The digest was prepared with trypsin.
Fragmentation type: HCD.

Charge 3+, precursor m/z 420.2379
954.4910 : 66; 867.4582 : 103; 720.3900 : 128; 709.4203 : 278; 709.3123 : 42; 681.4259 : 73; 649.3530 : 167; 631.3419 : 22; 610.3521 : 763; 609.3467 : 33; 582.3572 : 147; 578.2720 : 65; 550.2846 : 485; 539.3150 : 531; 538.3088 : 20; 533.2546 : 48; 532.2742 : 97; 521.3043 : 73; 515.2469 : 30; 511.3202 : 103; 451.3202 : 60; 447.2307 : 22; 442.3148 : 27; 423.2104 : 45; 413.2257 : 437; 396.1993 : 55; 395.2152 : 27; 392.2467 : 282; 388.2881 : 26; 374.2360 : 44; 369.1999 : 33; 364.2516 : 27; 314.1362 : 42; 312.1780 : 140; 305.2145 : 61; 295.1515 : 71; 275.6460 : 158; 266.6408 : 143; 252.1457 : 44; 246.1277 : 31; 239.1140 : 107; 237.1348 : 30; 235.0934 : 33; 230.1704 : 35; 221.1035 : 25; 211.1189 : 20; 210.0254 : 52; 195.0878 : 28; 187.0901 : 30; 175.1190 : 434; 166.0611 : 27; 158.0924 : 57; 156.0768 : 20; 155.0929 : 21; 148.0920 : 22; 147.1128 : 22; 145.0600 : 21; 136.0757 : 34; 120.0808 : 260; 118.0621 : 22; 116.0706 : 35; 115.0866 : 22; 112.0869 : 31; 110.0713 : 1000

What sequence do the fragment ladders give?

With m/z 420.2379 and charge 3+, the precursor has a neutral mass of 1257.692 Da.

y series | from C-terminus | start H2O + H+ (19.018):
y1 175.1190: +156.1012 = R
y2 312.1780: +137.0590 = H
y3 413.2257: +101.0477 = T
y4 550.2846: +137.0589 = H
y5 649.3530: +99.0684 = V
y6 720.3900: +71.0370 = A
y7 867.4582: +147.0682 = F
From: last y ion; to: whole peptide (MH+); difference: 391.24 = S with the terminal +304.21

For the b series, read from the N-terminus and start from a proton (1.007):
b1 392.2467: +391.2394 = S with the terminal +304.21
b2 539.3150: +147.0683 = F
b3 610.3521: +71.0371 = A
b4 709.4203: +99.0682 = V

Answer: the peptide is (tmtpro)-SFAVHTHR, with calculated mass 1257.690 Da.

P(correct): 99%
Fragment annotation:
ion	m/z
y1	175.1190
y2	312.1780
y3	413.2257
y4	550.2846
y4++	275.6460
y5	649.3530
y6	720.3900
y7	867.4582
b1	392.2467
b2	539.3150
b3	610.3521
b4	709.4203
y1-NH3	158.0924
y2-NH3	295.1515
y3-H2O	395.2152
y3-NH3	396.1993
y4-H2O	532.2742
y4-NH3	533.2546
y4-H2O++	266.6408
y5-H2O	631.3419
b2-H2O	521.3043
a1	364.2516
a2	511.3202
a3	582.3572
a4	681.4259
int HT-CO	211.1189
int HT-H2O	221.1035
int VH	237.1348
int HT	239.1140
imm(H)	110.0713
imm(R-NH3)	112.0869
imm(F)	120.0808
tag ion	305.2145